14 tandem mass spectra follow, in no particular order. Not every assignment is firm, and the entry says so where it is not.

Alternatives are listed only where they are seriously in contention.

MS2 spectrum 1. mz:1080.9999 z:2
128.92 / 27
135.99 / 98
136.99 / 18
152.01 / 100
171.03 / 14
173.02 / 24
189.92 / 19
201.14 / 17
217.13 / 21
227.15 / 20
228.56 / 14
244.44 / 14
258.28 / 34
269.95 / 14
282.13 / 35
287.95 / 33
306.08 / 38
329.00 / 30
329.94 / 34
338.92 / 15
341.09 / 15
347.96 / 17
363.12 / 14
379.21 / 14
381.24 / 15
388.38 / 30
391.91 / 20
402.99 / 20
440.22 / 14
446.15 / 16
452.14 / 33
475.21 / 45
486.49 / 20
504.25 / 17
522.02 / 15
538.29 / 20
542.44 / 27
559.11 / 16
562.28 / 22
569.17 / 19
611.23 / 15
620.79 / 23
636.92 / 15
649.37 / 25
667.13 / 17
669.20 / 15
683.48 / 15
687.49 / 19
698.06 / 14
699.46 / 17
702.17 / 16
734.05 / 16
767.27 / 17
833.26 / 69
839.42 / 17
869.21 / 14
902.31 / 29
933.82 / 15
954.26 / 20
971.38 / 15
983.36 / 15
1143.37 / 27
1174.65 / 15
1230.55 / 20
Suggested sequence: VSIAS[Phospho]EVESTASSPSSSSLQK
How sure: unlikely, 35%
Other candidates: VSIASEVESTASS[Phospho]PSSSSLQK (unlikely, 25%); VS[Phospho]IASEVESTASSPSSSSLQK (unlikely, 20%); VSIASEVESTAS[Phospho]SPSSSSLQK (unlikely, 5%)
Too few site-determining ions to place the modification firmly.
From protein: Copper-transporting ATPase 1 (Atp7a, Q64430); Measured neutral mass: 2159.985 Da
Peak assignments for the first candidate: 833.26: y8, 475.21: y4, 282.13: b3-H2O, 388.38: y3, 649.37: y6, 562.28: y5, 1230.55: b13-H3PO4, 538.29: b5, 954.26: a9, 569.17: b6-H3PO4, 667.13: b6, 504.25: y10++, 440.22: b5-H3PO4

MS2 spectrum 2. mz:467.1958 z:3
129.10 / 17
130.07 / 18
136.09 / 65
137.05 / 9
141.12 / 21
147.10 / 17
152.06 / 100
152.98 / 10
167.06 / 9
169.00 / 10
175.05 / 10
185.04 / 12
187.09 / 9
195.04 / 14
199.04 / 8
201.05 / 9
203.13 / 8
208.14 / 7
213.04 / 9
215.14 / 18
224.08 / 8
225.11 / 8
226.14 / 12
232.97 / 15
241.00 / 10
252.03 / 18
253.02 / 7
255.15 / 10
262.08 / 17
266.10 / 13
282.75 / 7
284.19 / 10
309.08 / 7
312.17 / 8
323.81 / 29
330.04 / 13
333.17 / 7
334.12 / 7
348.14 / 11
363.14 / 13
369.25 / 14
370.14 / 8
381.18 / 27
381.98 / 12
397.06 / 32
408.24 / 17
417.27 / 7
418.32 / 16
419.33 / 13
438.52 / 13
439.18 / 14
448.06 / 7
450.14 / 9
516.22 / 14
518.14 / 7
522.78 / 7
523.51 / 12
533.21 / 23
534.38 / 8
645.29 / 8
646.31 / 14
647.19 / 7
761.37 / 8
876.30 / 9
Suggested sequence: QES[Phospho]VDDLDRDK
How sure: confident, 99%
Other candidates: none in contention
Chemical formula: C52H87N16O27P; From protein: Microtubule-associated serine/threonine-protein kinase 4 (Mast4, Q811L6); Measured neutral mass: 1398.566 Da
Peak assignments: 397.06: a3, 323.81: y5++, 381.18: y6++, 533.21: y4, 130.07: y1-NH3, 147.10: y1, 262.08: y2, 129.10: y1-H2O, 418.32: y3, 646.31: y5, 516.22: y4-NH3, 439.18: y7++, 876.30: y7, 534.38: y4 iso1, 761.37: y6, 522.78: y9-H3PO4++, 647.19: y5 iso1

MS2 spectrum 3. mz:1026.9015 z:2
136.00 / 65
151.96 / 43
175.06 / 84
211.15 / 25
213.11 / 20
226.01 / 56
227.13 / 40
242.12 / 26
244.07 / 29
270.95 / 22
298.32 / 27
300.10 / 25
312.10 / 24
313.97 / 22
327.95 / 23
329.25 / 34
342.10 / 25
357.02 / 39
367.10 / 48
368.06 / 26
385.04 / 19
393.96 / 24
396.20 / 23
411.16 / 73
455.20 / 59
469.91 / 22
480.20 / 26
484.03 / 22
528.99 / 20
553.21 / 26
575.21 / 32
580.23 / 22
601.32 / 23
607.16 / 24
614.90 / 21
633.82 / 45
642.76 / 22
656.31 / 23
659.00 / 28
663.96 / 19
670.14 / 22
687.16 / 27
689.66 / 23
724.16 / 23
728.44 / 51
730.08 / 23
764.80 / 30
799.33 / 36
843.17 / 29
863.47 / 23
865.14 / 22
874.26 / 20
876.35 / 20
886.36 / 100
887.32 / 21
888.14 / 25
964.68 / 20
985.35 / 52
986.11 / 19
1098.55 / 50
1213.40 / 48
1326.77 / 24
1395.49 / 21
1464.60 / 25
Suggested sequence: SSS[Phospho]MSS[Phospho]IDLVSASDDVHR
How sure: unlikely, 25%
Other candidates: SS[Phospho]SMSS[Phospho]IDLVSASDDVHR (unlikely, 20%); SSS[Phospho]MS[Phospho]SIDLVSASDDVHR (unlikely, 15%); S[Phospho]SSMSS[Phospho]IDLVSASDDVHR (unlikely, 10%)
Too few site-determining ions to place the modification firmly.
Measured neutral mass: 2051.788 Da
Peak assignments for the first candidate: 886.36: y8, 175.06: y1 or b2, 411.16: y3, 985.35: y9, 728.44: y6, 1098.55: y10, 1213.40: y11, 799.33: y7, 244.07: b3-H3PO4, 342.10: b3, 312.10: y2, 607.16: y11++, 1326.77: y12, 313.97: a3, 887.32: y8 iso1, 663.96: y12++

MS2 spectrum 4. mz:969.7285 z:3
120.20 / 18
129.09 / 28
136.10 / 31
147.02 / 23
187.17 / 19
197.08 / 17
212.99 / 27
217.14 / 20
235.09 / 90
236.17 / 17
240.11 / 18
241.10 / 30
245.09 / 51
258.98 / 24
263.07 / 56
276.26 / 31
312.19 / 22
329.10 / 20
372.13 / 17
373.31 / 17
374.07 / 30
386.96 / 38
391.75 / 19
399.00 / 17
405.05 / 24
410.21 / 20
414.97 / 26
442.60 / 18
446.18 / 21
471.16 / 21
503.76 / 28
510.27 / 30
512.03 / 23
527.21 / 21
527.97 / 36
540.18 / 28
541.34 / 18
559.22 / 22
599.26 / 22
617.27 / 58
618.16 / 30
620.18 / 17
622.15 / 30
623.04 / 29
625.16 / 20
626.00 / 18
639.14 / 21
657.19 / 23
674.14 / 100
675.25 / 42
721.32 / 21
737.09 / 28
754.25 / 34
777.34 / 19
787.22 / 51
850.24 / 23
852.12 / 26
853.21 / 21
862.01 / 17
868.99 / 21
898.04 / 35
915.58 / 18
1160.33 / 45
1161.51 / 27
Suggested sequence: no reliable match
Measured neutral mass: 2906.164 Da

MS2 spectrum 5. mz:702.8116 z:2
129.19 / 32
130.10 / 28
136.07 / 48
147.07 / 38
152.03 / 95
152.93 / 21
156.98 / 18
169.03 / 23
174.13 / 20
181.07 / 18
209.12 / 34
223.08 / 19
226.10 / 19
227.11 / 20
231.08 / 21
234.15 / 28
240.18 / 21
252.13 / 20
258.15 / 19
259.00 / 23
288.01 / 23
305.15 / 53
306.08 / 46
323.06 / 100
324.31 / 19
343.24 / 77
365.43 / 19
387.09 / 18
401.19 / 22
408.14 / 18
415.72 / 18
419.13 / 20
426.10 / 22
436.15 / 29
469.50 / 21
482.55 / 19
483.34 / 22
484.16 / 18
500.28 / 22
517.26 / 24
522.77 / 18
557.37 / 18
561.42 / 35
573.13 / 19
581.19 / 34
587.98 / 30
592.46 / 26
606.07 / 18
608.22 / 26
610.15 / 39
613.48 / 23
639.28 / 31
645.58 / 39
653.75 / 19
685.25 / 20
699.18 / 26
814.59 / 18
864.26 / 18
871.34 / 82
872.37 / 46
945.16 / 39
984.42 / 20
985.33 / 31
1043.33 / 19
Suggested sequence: ANHLGDTDGT[Phospho]PVK
How sure: probable, 95%
Other candidates: none in contention
Chemical formula: C55H90N17O24P; From protein: TBC1 domain family member 1 (Tbc1d1, Q60949); Measured neutral mass: 1403.609 Da
Peak assignments: 323.06: b3, 871.34: y9-H3PO4, 343.24: y3, 872.37: y9-H3PO4 iso1, 610.15: y11++, 147.07: y1, 561.42: y11-H3PO4++, 581.19: y5, 436.15: b4, 608.22: b6, 169.03: b2-NH3, 419.13: b4-NH3, 984.42: y10-H3PO4, 653.75: precursor-H3PO4++, 864.26: b9-NH3, 408.14: a4

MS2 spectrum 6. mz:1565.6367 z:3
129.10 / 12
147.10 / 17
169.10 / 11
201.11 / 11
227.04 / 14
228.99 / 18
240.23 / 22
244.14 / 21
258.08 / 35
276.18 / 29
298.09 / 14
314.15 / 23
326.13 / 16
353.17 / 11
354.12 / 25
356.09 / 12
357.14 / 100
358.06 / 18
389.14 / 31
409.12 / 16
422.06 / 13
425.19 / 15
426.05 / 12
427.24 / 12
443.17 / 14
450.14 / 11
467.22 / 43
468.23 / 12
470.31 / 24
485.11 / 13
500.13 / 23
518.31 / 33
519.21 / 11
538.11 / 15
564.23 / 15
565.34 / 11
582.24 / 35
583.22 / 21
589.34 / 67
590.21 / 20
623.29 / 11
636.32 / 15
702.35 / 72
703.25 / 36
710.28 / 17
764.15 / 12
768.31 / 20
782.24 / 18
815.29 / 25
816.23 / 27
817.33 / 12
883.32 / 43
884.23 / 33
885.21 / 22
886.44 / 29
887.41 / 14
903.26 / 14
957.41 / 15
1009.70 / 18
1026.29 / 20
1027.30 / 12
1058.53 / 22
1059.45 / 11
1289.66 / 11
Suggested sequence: unknown
Measured neutral mass: 4693.888 Da

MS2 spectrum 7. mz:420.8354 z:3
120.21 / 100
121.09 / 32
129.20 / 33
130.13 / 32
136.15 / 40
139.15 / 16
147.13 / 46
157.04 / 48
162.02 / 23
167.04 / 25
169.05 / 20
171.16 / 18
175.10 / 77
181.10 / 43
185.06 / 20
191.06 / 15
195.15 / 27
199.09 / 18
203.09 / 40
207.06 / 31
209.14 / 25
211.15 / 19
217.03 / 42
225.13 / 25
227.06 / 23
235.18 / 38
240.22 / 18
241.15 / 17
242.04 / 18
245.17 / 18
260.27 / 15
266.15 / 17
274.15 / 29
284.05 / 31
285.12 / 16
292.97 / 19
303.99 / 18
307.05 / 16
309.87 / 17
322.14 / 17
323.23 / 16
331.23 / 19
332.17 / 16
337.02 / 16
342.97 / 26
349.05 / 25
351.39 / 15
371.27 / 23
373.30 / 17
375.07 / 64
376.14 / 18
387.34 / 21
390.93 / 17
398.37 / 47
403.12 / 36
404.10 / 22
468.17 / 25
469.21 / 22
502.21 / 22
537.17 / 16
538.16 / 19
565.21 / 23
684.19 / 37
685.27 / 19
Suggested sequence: FSDEFS[Phospho]PSHK
How sure: likely, 70%
Other candidates: FS[Phospho]DEFSPSHK (unlikely, 25%)
Too few site-determining ions to place the modification firmly.
From protein: ATP-dependent RNA helicase DDX50 (Ddx50, Q99MJ9); Measured neutral mass: 1259.484 Da
Peak assignments for the first candidate: 120.21: imm(F), 147.13: y1, 235.18: b2, 207.06: a2, 284.05: y2, 468.17: y4, 371.27: y3, 266.15: y2-H2O, 322.14: a3

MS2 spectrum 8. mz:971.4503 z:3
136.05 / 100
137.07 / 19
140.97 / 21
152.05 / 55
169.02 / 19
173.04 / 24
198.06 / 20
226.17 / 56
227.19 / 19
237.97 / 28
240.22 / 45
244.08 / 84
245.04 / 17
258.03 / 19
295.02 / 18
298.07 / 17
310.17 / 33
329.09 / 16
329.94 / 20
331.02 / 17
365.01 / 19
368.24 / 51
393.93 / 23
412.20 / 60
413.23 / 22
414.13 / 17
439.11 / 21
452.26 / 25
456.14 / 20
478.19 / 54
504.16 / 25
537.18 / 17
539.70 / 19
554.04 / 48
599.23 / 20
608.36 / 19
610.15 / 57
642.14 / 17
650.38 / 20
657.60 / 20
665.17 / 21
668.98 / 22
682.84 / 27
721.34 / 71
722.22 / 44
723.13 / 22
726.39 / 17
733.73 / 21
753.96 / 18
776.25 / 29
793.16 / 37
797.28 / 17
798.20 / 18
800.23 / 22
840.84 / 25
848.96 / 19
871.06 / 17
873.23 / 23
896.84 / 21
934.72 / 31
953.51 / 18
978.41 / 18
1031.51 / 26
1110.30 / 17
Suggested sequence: none found
Measured neutral mass: 2911.329 Da

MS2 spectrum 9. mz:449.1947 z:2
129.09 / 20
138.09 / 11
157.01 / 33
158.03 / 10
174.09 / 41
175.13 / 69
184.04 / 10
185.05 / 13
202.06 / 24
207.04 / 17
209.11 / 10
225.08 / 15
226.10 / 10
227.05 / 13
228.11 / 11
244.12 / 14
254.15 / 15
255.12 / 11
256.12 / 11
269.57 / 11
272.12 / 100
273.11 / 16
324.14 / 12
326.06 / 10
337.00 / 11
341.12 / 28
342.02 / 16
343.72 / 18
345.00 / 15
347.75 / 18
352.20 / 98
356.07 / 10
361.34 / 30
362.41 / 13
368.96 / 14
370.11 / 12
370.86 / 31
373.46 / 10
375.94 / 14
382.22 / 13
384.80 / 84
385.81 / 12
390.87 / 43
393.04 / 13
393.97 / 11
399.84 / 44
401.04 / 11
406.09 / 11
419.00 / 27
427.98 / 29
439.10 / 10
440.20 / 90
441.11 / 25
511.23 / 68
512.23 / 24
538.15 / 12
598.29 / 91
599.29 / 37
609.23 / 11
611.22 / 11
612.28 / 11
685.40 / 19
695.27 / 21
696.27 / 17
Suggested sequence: NSSAVS[Phospho]PR
How sure: confident, 99%
Other candidates: none in contention
Chemical formula: C32H57N12O16P; From protein: BUD13 homolog (Bud13, Q8R149); Measured neutral mass: 896.375 Da
Peak assignments: 272.12: y2, 598.29: y6-H3PO4, 175.13: y1, 511.23: y5-H3PO4, 399.84: precursor-H3PO4++, 174.09: a2, 599.29: y6-H3PO4 iso1, 157.01: y1-H2O, 341.12: y3-H3PO4, 202.06: b2, 512.23: y5-H3PO4 iso1, 685.40: y7-H3PO4, 254.15: y2-H2O, 185.05: b2-NH3, 538.15: y4, 609.23: y5, 439.10: y3, 184.04: b2-H2O

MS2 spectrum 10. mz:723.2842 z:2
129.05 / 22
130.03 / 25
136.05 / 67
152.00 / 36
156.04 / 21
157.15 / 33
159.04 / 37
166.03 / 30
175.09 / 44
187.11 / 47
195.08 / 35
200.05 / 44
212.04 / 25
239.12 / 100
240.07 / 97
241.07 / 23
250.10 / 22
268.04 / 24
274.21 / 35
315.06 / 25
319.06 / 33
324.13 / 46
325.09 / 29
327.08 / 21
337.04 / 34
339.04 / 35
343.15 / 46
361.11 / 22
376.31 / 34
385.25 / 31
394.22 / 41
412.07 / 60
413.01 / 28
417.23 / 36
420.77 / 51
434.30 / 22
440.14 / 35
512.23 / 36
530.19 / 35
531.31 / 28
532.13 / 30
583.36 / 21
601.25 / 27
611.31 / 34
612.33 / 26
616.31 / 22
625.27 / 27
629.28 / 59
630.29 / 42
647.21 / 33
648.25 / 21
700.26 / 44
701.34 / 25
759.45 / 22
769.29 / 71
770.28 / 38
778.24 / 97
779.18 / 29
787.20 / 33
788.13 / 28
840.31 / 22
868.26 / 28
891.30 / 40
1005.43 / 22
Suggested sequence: GS[Phospho]TDNLMDDIER
How sure: likely, 65%
Other candidates: GST[Phospho]DNLMDDIER (unlikely, 35%)
Too few site-determining ions to place the modification firmly.
From protein: T-complex protein 1 subunit theta (Cct8, P42932); Measured neutral mass: 1444.554 Da
Peak assignments for the first candidate: 778.24: y6, 343.15: b4-H3PO4, 175.09: y1, 891.30: y7, 417.23: y3, 611.31: y10++, 157.15: y1-H2O, 647.21: y5, 532.13: y4, 779.18: y6 iso1, 1005.43: y8

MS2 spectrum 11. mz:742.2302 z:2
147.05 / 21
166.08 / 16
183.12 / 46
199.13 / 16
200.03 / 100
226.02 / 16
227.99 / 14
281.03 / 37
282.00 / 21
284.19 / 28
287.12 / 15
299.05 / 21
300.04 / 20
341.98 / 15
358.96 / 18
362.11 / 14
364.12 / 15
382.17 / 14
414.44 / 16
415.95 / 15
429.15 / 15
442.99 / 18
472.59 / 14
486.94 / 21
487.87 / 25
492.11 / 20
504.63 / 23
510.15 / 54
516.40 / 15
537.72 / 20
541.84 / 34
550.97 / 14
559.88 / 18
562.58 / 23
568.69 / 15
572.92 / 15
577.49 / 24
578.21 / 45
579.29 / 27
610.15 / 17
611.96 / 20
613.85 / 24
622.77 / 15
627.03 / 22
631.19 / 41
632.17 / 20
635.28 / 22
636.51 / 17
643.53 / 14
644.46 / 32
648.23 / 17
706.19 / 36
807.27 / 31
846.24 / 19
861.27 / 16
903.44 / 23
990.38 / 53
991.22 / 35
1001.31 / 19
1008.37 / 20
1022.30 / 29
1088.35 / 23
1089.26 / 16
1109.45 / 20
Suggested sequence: AQSGT[Phospho]DS[Phospho]S[Phospho]PEHK
How sure: possible, 60%
Other candidates: AQS[Phospho]GTDS[Phospho]S[Phospho]PEHK (unlikely, 35%)
Too few site-determining ions to place the modification firmly.
From protein: Serine/arginine repetitive matrix protein 2 (Srrm2, Q8BTI8); Measured neutral mass: 1482.446 Da
Peak assignments for the first candidate: 200.03: b2, 510.15: y4, 183.12: b2-NH3, 807.27: b7, 284.19: y2, 147.05: y1, 861.27: y7-H3PO4, 287.12: b3

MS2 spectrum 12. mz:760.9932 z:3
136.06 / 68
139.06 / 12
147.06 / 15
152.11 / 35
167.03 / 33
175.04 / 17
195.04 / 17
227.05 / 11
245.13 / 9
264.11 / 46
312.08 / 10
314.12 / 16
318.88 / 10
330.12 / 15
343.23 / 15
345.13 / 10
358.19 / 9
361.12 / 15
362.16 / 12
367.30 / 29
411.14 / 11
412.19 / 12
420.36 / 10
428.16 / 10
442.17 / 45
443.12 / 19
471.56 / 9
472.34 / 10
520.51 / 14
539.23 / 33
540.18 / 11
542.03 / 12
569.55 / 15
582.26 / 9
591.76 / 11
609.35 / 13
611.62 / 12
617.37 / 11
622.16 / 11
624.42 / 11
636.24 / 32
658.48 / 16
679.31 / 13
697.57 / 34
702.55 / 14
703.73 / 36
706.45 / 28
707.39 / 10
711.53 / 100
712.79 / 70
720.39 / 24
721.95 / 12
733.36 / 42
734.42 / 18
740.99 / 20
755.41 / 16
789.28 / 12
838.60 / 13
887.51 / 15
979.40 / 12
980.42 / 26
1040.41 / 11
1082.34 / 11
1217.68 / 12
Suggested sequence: unknown
Measured neutral mass: 2279.958 Da

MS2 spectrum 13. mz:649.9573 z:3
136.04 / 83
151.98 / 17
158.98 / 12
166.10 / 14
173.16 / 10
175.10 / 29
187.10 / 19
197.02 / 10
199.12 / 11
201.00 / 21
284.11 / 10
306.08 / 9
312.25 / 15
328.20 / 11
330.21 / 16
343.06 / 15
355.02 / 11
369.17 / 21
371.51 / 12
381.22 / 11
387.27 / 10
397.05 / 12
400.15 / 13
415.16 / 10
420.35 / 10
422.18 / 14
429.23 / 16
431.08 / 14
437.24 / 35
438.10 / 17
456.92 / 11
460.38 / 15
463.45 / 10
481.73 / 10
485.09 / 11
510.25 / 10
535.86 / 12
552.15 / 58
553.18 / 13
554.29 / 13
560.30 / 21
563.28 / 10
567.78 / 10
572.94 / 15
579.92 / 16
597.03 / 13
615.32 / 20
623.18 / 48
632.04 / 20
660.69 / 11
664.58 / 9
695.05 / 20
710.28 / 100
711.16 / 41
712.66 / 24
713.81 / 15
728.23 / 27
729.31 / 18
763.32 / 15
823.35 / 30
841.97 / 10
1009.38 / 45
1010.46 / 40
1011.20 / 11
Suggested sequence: SLSES[Phospho]ELIGELSADFDR
How sure: possible, 45%
Other candidates: SLS[Phospho]ESELIGELSADFDR (possible, 40%); S[Phospho]LSESELIGELSADFDR (unlikely, 10%)
Too few site-determining ions to place the modification firmly.
From protein: Calpastatin (Cast, P51125); Measured neutral mass: 1946.850 Da
Peak assignments for the first candidate: 710.28: y6, 552.15: y4, 623.18: y5, 1009.38: y9, 711.16: y6 iso1, 437.24: y3, 823.35: y7, 175.10: y1, 728.23: b7-H3PO4, 201.00: b2, 312.25: y5++, 553.18: y4 iso1, 563.28: b10++, 173.16: a2

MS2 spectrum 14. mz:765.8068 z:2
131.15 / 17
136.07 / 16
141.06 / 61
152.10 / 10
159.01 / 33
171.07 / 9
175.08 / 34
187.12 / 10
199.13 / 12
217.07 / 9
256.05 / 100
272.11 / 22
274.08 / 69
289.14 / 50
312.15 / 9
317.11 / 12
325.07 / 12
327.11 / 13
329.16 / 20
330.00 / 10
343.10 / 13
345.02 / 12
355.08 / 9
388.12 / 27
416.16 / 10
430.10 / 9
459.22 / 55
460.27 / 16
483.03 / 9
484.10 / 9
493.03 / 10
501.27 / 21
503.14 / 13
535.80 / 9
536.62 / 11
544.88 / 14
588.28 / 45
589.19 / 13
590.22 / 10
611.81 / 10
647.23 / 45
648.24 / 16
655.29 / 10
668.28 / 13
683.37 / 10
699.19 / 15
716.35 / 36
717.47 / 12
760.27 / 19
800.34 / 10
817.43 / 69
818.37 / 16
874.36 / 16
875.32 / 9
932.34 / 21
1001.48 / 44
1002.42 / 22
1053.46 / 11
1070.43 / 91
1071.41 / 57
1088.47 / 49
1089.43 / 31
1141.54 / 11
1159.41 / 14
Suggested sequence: GTDASS[Phospho]DTQEAVNR
How sure: likely, 75%
Other candidates: GTDAS[Phospho]SDTQEAVNR (unlikely, 25%)
Too few site-determining ions to place the modification firmly.
From protein: DNA-directed RNA polymerase I subunit RPA34 (Polr1g, Q76KJ5); Measured neutral mass: 1529.599 Da
Peak assignments for the first candidate: 256.05: b3-H2O, 817.43: y7, 274.08: b3, 141.06: b2-H2O, 459.22: y4, 289.14: y2, 1088.47: y10-H3PO4, 588.28: y5, 1001.48: y9-H3PO4, 716.35: y6, 175.08: y1, 159.01: b2, 1089.43: y10-H3PO4 iso1, 388.12: y3, 272.11: y2-NH3, 1002.42: y9-H3PO4 iso1, 501.27: b6-H3PO4 or y9-H3PO4++, 932.34: y8, 131.15: a2, 460.27: y4 iso1, 818.37: y7 iso1, 544.88: y10-H3PO4++, 1159.41: y11-H3PO4, 589.19: y5 iso1, 327.11: b4-H2O, 345.02: b4, 317.11: a4, 717.47: y6 iso1, 800.34: y7-NH3

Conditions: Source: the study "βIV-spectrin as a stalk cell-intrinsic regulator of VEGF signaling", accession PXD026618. Sample species: Mus musculus. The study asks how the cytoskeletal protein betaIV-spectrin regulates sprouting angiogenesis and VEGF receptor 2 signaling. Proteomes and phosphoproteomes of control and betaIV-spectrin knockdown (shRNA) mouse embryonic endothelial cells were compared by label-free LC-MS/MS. Acquisition instrument: Orbitrap Fusion Lumos. The fragment scans are low resolution (about ±0.5 m/z).